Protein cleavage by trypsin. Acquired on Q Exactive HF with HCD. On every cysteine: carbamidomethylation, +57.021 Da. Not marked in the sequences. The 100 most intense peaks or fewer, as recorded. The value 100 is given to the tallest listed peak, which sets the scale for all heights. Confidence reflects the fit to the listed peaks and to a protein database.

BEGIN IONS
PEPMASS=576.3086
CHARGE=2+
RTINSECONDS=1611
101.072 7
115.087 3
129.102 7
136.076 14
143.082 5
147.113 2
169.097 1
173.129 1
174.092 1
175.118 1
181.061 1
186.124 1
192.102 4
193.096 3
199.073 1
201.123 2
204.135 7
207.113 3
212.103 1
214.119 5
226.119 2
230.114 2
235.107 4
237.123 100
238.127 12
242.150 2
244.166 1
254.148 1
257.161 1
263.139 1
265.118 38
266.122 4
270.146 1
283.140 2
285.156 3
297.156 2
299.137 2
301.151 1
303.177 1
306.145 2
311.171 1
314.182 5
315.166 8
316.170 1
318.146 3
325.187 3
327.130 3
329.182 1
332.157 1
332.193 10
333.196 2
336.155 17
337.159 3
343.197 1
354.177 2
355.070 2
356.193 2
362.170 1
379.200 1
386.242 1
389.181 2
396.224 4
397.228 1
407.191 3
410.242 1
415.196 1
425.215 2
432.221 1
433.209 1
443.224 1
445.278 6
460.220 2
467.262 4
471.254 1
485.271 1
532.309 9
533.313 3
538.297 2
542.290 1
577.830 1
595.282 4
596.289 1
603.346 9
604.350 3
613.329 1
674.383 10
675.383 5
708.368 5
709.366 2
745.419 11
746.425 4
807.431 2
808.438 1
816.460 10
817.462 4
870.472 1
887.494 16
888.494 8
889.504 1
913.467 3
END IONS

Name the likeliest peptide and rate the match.
TYAAAAASLQGK (99%)

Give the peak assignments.
immonium Q 101.072
internal AA-28 115.087
y1-18 129.102
immonium Y 136.076
internal AA 143.082
y1 147.113
internal SL-28 173.129
y2-18 186.124
internal SL 201.123
y2 204.135
internal YA-28 207.113
internal AAS-18 212.103
internal AAA 214.119
internal AAS 230.114
internal YA 235.107
a2 237.123
a2 iso1 238.127
internal LQ 242.150
b2 265.118
b2 iso1 266.122
internal AAAA 285.156
internal AAAS 301.151
internal YAA 306.145
y3-18 314.182
y3-17 315.166
y3-17 iso1 316.170
b3-18 318.146
y7-17^2+ 329.182
y3 332.193
y3 iso1 333.196
b3 336.155
b3 iso1 337.159
internal AASL 343.197
a4 379.200
b4-18 389.181
b4 407.191
y4 445.278
b5-18 460.220
y5 532.309
y5 iso1 533.313
y6 603.346
y6 iso1 604.350
y7 674.383
y7 iso1 675.383
y8 745.419
y8 iso1 746.425
y9 816.460
y9 iso1 817.462
y10-17 870.472
y10 887.494
y10 iso1 888.494
y10 iso2 889.504

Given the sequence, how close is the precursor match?
Calculated m/z: 576.3064; error: +3.8 ppm.

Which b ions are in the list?
b2, b3 and b4.

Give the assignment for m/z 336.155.
m/z 336.155 is due to b3, that is, the first 3 residues (TYA), charge 1+.

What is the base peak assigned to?
The signal at m/z 237.123 corresponds to a2, namely the first 2 residues (TY), charge 1+, minus CO.